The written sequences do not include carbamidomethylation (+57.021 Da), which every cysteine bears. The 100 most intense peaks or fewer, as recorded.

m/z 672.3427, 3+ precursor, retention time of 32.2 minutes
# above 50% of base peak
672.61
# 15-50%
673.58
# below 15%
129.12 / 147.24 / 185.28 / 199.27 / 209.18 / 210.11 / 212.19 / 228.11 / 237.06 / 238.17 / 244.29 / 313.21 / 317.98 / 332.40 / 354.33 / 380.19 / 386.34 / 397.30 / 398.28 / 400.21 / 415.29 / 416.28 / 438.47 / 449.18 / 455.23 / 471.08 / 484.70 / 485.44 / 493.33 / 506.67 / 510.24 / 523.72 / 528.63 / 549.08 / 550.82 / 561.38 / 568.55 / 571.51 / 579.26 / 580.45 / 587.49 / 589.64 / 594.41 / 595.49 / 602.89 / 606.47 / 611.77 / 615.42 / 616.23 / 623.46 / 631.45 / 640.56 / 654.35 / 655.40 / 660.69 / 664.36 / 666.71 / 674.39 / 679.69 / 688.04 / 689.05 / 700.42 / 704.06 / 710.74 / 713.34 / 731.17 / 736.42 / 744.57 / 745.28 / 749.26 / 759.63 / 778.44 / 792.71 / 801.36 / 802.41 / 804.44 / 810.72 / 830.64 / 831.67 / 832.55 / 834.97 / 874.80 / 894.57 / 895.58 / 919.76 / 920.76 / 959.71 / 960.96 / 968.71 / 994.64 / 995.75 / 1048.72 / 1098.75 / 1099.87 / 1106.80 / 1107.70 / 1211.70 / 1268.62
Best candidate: FSRQPGTGHQDYILPGNK
Probability: 99%
Could also be: nothing close
Mods: none | Calculated monoisotopic mass: 2014.0021 Da | Precursor mass error: +2.1 ppm | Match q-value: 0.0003 | Order not shown by the fragments: F1-Q4, G6-G8, P15-N17
Annotated peaks:
147.24	y1
244.29	y2-17
397.30	y4-18
415.29	y4
416.28	y4 M+1
528.63	y5
549.08	b10(2+)
606.47	b11(2+)
666.71	p-18(3+)
688.04	b12(2+)
700.42	y13(2+)
744.57	b13(2+)
749.26	y14(2+)
801.36	b14(2+)
831.67	b8
919.76	y8
968.71	b9
1211.70	b11

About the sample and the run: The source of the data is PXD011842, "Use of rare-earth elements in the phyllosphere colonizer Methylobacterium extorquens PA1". This one is from Methylorubrum extorquens PA1. Sample details: strain: PA1; material: bacterial cells. Proteins were subjected to digestion with trypsin. Note that the data were acquired on Orbitrap Fusion with HCD fragmentation. Fragment masses are of low resolution, good to about 0.5 m/z.